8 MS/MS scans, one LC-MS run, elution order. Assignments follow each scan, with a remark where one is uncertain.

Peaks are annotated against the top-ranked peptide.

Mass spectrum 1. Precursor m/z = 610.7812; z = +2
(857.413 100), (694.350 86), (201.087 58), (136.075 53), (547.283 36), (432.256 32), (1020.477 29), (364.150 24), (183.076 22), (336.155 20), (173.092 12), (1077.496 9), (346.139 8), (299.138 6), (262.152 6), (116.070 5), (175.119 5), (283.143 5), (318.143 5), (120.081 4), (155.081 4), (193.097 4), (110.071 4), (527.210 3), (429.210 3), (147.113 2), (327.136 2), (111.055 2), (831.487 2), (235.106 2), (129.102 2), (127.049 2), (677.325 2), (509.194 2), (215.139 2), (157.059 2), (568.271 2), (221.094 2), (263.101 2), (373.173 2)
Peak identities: 175.119 y1, 262.152 y2, 432.256 y4, 547.283 y5, 694.350 y6, 857.413 y7, 429.210 y7^2+, 1020.477 y8, 1077.496 y9, 201.087 b2, 364.150 b3, 527.210 b4, 677.325 y6-17, 183.076 b2-18, 346.139 b3-18, 116.070 a1, 173.092 a2, 336.155 a3, 193.097 int GY-28, 221.094 int GY, 235.106 int FD-28, 263.101 int FD, 299.138 int YY-28, 327.136 int YY, 373.173 int DGIS, 120.081 imm. F, 136.075 imm. Y
Sequence: [Acetyl]-TGYYFDGISR, very strong

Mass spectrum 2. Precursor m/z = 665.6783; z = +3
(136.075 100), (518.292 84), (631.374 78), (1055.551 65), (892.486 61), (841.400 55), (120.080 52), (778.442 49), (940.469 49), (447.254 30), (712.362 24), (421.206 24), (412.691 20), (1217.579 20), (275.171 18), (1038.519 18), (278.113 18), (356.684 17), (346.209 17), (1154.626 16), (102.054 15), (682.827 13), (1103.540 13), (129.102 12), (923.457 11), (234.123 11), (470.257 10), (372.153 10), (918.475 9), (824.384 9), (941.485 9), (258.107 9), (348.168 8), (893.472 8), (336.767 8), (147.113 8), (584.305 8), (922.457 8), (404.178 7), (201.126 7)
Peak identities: 147.113 y1, 275.171 y3, 346.209 y4, 447.254 y5, 518.292 y6, 631.374 y7, 778.442 y8, 892.486 y9, 1055.551 y10, 1154.626 y11, 941.485 y17^2+, 470.257 b4, 584.305 b5, 712.362 b6, 356.684 b6^2+, 841.400 b7, 421.206 b7^2+, 940.469 b8, 1103.540 b9, 1217.579 b10, 682.827 b11^2+, 129.102 y1-18, 201.126 y2-17, 1038.519 y10-17, 348.168 b6-17^2+, 824.384 b7-17, 412.691 b7-17^2+, 922.457 b8-18, 923.457 b8-17, 258.107 int QE, 278.113 int YN, 372.153 int NQE, 102.054 imm. E, 120.080 imm. F, 136.075 imm. Y
Sequence: [Acetyl]-AKDINQEVYNFLATAGAK, very strong

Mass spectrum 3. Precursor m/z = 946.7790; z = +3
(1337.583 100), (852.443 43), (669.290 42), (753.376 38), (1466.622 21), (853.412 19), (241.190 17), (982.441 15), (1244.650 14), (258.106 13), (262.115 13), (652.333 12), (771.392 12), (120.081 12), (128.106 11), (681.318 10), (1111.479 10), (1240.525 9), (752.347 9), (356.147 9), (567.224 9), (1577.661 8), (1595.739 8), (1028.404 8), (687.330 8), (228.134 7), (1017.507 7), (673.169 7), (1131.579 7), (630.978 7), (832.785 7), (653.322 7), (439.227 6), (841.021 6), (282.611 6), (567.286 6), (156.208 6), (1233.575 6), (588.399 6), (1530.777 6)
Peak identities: 439.227 y3, 567.286 y4, 681.318 y5, 752.347 y6, 853.412 y7, 982.441 y8, 1111.479 y9, 1240.525 y10, 1337.583 y11, 669.290 y11^2+, 1466.622 y12, 771.392 b8, 1017.507 b10, 1131.579 b11, 1244.650 b12, 1577.661 y13-17, 652.333 b7-18, 753.376 b8-18, 852.443 b9-18, 128.106 a1, 241.190 a2, 228.134 int NI, 258.106 int QE, 262.115 int FN, 356.147 int EPE, 120.081 imm. F
Sequence: [Acetyl]-LLGADSATVFNIQEPEEETANQEYK, very strong

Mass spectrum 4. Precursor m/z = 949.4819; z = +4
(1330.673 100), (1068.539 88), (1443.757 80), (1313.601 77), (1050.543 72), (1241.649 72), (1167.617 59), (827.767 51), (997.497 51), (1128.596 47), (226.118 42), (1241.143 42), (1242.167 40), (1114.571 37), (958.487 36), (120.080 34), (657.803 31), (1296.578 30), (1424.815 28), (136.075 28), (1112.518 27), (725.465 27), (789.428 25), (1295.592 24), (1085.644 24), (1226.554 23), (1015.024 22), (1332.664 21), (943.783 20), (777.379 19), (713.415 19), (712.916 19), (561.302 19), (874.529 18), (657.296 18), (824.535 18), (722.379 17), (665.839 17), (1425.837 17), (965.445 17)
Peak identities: 997.497 y8, 1068.539 y9, 1167.617 y10, 1330.673 y11, 665.839 y11^2+, 1443.757 y12, 722.379 y12^2+, 958.487 y16^2+, 1015.024 y17^2+, 1050.543 y18^2+, 1128.596 y20^2+, 1241.143 y22^2+, 827.767 y22^3+, 561.302 b5, 777.379 b7, 965.445 b9, 1112.518 b10, 1226.554 b11, 1313.601 b12, 657.296 b12^2+, 1332.664 y24-18^2+, 226.118 b2-18, 1295.592 b12-18, 1296.578 b12-17, 120.080 imm. F, 136.075 imm. Y, 657.803 b12^2+ isotope, 1241.649 y22^2+ isotope
Sequence: KDGIFSESTFNSPQGVAIMNNIIYVADTENHLIR via the M+1 peak, strong

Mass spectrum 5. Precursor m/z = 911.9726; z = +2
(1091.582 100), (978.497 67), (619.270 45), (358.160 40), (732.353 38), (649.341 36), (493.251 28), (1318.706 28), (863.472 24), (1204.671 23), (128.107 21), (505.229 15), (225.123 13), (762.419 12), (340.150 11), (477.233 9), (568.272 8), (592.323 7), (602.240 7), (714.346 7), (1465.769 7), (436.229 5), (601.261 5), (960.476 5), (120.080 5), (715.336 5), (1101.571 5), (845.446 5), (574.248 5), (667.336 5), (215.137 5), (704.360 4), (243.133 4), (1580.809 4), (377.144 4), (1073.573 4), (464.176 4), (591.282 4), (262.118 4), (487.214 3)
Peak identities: 436.229 y4, 493.251 y5, 592.323 y6, 649.341 y7, 762.419 y8, 863.472 y9, 978.497 y10, 1091.582 y11, 1204.671 y12, 1318.706 y13, 1465.769 y14, 1580.809 y15, 243.133 b2, 358.160 b3, 505.229 b4, 619.270 b5, 732.353 b6, 845.446 b7, 960.476 b8, 1073.573 y11-18, 225.123 b2-18, 340.150 b3-18, 487.214 b4-18, 601.261 b5-18, 602.240 b5-17, 714.346 b6-18, 715.336 b6-17, 128.107 a1, 215.137 a2, 477.233 a4, 704.360 a6, 262.118 int FN, 377.144 int DFN, 464.176 int SDFN, 120.080 imm. F
Sequence: [Acetyl]-LSDFNIIDTLGVGGFGR, very strong

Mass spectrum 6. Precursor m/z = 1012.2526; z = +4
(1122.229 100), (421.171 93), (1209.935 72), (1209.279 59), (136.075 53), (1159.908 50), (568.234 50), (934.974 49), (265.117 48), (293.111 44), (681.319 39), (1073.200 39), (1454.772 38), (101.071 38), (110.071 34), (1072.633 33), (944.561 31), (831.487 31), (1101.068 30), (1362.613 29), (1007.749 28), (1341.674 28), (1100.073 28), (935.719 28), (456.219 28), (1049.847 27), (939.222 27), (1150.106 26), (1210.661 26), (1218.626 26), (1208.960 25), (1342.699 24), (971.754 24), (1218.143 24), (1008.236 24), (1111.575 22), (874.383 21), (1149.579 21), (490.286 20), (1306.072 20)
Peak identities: 490.286 y4, 831.487 y7, 944.561 y8, 1072.633 y9, 1150.106 y19^2+, 1218.626 y20^2+, 1049.847 y26^3+, 1209.279 y30^3+, 939.222 y31^4+, 293.111 b2, 421.171 b3, 568.234 b4, 681.319 b5, 874.383 b14^2+, 1306.072 b21^2+, 1362.613 b22^2+, 265.117 a2, 1007.749 precursor-18^4+, 101.071 imm. Q, 110.071 imm. H, 136.075 imm. Y
Sequence: YEQFIFADHTNMIHVEN[Deamidated]VYEEILHQILLDETLK, weak; YEQFIFADHTN[Deamidated]MIHVENVYEEILHQILLDETLK, very weak
These differ only in where the modification sits.

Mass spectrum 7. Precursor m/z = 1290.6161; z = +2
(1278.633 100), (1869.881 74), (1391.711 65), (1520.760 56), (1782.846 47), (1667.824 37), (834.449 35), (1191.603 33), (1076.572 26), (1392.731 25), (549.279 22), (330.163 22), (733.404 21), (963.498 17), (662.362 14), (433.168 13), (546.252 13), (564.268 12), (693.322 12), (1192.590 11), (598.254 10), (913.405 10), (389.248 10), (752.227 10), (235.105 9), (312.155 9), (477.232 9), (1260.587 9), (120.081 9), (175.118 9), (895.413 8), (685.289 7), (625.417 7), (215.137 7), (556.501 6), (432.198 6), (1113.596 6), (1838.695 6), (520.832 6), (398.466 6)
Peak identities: 175.118 y1, 389.248 y3, 549.279 y4, 662.362 y5, 733.404 y6, 834.449 y7, 963.498 y8, 1076.572 y9, 1191.603 y10, 1278.633 y11, 1391.711 y12, 1520.760 y13, 1667.824 y14, 1782.846 y15, 1869.881 y16, 215.137 b2, 330.163 b3, 477.232 b4, 564.268 b5, 312.155 b3-18, 546.252 b5-18, 693.322 b6-18, 235.105 int FS, 120.081 imm. F
Sequence: ITDFSFSDFELSDLETALC[Carbamidomethyl]TIR, very strong

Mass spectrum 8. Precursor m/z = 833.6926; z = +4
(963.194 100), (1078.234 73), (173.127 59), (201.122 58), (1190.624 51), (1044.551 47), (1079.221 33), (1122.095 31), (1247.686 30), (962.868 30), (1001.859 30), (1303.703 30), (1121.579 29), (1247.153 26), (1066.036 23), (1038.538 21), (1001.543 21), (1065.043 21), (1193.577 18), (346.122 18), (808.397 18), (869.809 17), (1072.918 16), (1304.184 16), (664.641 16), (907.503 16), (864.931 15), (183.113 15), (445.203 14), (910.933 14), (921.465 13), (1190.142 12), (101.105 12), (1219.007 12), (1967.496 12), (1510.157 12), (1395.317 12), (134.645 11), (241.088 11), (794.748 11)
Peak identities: 1193.577 y11, 808.397 y14^2+, 864.931 y15^2+, 921.465 y16^2+, 1065.043 y19^2+, 1121.579 y20^2+, 1190.142 y21^2+, 962.868 y26^3+, 201.122 b2, 1303.703 b12, 1001.543 b27^3+, 183.113 b2-18, 173.127 a2, 346.122 int TED, 963.194 y26^3+ isotope
Sequence: VTEDPALILHLTSVLLFQFSTHSMLHAPGR via the M+1 peak, strong

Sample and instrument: The sample derives from Homo sapiens. The peptides come from proteins digested with trypsin. Fragmentation technique: HCD.